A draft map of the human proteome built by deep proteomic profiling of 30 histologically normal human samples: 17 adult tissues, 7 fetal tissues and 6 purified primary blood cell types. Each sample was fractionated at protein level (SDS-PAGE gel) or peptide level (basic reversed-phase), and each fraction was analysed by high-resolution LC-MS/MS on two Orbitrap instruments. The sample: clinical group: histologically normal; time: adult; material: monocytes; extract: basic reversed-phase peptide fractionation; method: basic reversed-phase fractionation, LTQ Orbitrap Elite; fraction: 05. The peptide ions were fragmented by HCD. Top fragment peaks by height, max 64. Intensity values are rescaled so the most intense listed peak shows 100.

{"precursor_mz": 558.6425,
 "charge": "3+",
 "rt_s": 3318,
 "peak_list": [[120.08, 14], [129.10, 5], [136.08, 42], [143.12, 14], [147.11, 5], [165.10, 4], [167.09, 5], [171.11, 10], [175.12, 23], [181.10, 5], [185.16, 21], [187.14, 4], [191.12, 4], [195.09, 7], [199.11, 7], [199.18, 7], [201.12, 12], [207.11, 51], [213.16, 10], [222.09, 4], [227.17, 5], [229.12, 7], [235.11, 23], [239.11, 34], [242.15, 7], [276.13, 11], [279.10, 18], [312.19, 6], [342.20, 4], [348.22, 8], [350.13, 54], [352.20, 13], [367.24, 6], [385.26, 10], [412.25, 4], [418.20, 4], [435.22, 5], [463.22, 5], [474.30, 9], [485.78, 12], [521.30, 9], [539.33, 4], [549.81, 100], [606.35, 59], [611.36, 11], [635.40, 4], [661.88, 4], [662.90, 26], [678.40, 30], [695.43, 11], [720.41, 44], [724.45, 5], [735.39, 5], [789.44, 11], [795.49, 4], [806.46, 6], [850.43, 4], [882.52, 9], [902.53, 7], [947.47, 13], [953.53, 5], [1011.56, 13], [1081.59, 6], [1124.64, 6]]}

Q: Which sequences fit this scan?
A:
#1 AYDLLGAFQPGRPLR	0.99

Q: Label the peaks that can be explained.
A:
m/z 120.08: imm F
m/z 136.08: imm Y
m/z 143.12: int. LG-CO
m/z 171.11: int. LG
m/z 175.12: y1
m/z 199.18: int. LL-CO
m/z 201.12: int. DL-CO
m/z 207.11: a2
m/z 227.17: int. LL
m/z 229.12: int. DL
m/z 235.11: b2
m/z 242.15: int. LGA
m/z 276.13: int. FQ
m/z 279.10: int. YD
m/z 342.20: int. DLL
m/z 348.22: y6++
m/z 350.13: b3
m/z 367.24: y3-H2O
m/z 385.26: y3
m/z 412.25: y7++
m/z 435.22: a4
m/z 463.22: b4
m/z 485.78: y8++
m/z 521.30: y9++
m/z 549.81: y10++
m/z 606.35: y11++
m/z 662.90: y12++
m/z 678.40: y6-NH3
m/z 695.43: y6
m/z 720.41: y13++
m/z 806.46: y7-NH3
m/z 953.53: y8-NH3
m/z 1081.59: y10-NH3

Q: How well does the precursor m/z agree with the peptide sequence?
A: The deviation from the calculated m/z of 558.6423 is +0.4 ppm.

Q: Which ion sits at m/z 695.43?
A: That's y6 at m/z 695.43, in other words the last 6 residues (PGRPLR), charge 1+.